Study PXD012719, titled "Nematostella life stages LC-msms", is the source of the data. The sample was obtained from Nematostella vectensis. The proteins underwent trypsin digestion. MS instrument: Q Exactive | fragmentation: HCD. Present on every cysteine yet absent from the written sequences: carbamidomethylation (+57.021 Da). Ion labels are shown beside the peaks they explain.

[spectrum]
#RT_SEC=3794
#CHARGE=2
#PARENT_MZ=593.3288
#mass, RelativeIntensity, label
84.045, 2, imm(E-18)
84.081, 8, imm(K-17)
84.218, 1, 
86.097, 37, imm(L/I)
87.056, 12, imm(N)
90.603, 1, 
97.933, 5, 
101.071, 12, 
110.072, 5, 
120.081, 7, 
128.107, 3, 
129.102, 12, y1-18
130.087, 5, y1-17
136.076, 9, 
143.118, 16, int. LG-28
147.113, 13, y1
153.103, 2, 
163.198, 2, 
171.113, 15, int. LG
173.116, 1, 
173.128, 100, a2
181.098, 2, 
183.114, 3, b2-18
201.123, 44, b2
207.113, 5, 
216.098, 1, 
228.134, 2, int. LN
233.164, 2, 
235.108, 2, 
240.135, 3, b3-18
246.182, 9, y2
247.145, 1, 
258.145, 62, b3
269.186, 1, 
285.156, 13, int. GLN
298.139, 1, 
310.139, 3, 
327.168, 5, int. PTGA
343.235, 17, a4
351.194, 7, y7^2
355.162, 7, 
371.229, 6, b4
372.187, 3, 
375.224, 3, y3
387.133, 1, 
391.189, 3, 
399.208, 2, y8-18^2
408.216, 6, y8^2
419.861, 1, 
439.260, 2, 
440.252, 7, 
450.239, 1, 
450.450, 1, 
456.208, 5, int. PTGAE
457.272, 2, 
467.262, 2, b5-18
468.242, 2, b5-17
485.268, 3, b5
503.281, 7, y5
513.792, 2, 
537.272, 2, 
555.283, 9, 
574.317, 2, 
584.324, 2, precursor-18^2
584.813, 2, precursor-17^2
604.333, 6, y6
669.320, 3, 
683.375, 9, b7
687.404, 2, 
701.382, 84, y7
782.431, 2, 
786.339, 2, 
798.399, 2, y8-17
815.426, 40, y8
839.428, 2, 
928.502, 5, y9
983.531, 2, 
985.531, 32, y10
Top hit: SLGLNPTGAEVK, 99%
Modifications: none | Calculated monoisotopic mass: 1184.6401 Da | Error: +2.5 ppm | Bond coverage: 9 of 11 | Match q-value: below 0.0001 | Observed mass: 1184.643 Da